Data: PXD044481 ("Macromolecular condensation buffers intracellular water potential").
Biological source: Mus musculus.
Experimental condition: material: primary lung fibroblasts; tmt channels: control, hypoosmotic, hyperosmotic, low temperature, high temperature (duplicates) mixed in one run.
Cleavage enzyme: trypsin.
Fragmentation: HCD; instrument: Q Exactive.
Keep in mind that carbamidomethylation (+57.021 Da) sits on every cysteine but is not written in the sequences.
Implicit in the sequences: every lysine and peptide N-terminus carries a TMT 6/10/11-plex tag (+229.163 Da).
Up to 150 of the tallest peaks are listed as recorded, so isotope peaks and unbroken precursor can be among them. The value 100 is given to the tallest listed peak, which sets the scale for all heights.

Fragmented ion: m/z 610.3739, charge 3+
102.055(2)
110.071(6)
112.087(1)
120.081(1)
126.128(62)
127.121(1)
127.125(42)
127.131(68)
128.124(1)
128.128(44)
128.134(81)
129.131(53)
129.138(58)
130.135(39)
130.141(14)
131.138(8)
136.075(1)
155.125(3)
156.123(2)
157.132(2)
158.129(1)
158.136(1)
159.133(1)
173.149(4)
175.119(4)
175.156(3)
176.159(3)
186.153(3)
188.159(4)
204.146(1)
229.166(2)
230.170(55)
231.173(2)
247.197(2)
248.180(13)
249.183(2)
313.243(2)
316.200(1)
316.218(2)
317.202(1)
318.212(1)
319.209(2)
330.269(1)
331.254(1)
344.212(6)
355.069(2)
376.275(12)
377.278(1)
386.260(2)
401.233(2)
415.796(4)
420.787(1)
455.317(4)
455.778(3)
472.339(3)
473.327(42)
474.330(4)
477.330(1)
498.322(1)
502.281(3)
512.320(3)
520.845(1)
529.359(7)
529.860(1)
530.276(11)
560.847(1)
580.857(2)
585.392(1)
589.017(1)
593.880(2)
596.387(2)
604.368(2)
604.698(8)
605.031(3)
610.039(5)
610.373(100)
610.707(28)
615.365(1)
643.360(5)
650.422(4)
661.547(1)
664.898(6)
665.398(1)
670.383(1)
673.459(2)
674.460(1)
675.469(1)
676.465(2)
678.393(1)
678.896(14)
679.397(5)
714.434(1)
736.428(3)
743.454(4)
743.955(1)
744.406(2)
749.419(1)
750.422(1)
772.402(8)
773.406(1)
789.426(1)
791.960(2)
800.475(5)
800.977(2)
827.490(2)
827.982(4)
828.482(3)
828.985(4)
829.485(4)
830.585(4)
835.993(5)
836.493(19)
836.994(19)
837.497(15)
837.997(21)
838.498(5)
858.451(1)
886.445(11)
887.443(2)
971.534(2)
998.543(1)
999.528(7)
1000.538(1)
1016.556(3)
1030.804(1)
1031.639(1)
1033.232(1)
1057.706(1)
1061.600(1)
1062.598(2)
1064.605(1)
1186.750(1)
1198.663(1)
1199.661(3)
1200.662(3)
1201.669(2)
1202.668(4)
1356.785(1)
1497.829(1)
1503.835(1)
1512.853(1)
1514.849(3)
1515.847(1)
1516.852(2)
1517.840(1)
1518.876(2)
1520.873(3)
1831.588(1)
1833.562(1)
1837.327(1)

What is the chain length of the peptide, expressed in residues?
Length: 10 residues.

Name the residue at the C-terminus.
Lysine, written K.

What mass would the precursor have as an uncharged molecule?
By the relation M = (m/z − 1.00728) × 3, M is 1828.100 Da.

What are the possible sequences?
NGELENIKPK (confident)

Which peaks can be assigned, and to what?
- 102.055: E immonium
- 126.128: tag reporter
- 127.121: tag reporter
- 127.125: tag reporter
- 127.131: tag reporter
- 128.124: tag reporter
- 128.128: tag reporter
- 128.134: tag reporter
- 129.131: tag reporter
- 129.138: tag reporter
- 130.135: tag reporter
- 130.141: tag reporter
- 131.138: tag reporter
- 230.170: tag ion
- 231.173: tag ion M+1
- 316.218: a1
- 344.212: b1
- 376.275: y1
- 377.278: y1 M+1
- 401.233: b2
- 415.796: y3++
- 455.317: y2-H2O
- 472.339: y4++
- 473.327: y2
- 474.330: y2 M+1
- 502.281: a3
- 520.845: y5-NH3++
- 529.359: y5++
- 529.860: y5++ M+1
- 530.276: b3
- 585.392: internal-NIK
- 593.880: y6++
- 604.368: precursor-H2O+++
- 604.698: precursor-NH3+++
- 605.031: precursor-NH3+++ M+1
- 610.373: precursor+++
- 610.707: precursor+++ M+1
- 615.365: a4
- 643.360: b4
- 650.422: y7++
- 670.383: b8-NH3++
- 678.896: b8++
- 679.397: b8++ M+1
- 714.434: internal-ENIK
- 743.454: y9++
- 743.955: y9++ M+1
- 744.406: a5
- 772.402: b5
- 773.406: b5 M+1
- 830.585: y3
- 858.451: a6
- 886.445: b6
- 887.443: b6 M+1
- 971.534: a7
- 999.528: b7
- 1000.538: b7 M+1
- 1057.706: y5
- 1186.750: y6
- 1356.785: b8

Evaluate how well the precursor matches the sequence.
theoretical_mz=610.3748; error=-1.5 ppm.